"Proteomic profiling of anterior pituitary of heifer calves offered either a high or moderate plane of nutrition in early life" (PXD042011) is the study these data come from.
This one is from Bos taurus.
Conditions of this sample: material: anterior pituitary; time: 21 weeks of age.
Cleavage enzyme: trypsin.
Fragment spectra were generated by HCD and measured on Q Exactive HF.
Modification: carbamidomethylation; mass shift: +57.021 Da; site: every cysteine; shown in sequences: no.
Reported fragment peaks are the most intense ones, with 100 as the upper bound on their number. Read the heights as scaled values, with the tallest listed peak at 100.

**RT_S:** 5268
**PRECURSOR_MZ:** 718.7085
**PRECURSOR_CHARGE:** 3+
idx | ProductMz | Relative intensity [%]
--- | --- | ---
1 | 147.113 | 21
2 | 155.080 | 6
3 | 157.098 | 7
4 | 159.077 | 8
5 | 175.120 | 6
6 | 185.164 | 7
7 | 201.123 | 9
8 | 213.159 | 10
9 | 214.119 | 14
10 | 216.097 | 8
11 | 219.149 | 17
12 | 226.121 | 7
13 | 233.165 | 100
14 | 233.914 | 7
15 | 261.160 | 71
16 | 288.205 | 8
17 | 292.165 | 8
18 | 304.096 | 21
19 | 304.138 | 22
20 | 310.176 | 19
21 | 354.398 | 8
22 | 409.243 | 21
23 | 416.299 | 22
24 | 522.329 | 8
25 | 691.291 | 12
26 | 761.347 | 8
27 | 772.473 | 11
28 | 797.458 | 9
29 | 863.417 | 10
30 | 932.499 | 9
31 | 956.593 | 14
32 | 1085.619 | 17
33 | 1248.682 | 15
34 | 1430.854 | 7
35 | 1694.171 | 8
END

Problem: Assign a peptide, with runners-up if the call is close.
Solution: IFVNTDDTYEALHLIVYK (very strong)

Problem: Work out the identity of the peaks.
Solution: 147.113 -> y1, 310.176 -> y2, 409.243 -> y3, 522.329 -> y4, 772.473 -> y6, 956.593 -> y8, 261.160 -> b2, 292.165 -> y2-H2O, 233.165 -> a2, 185.164 -> internal IV-CO, 213.159 -> internal IV, 214.119 -> internal VN, 216.097 -> internal NT

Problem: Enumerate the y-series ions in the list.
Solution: y1, y2, y3, y4, y6 and y8.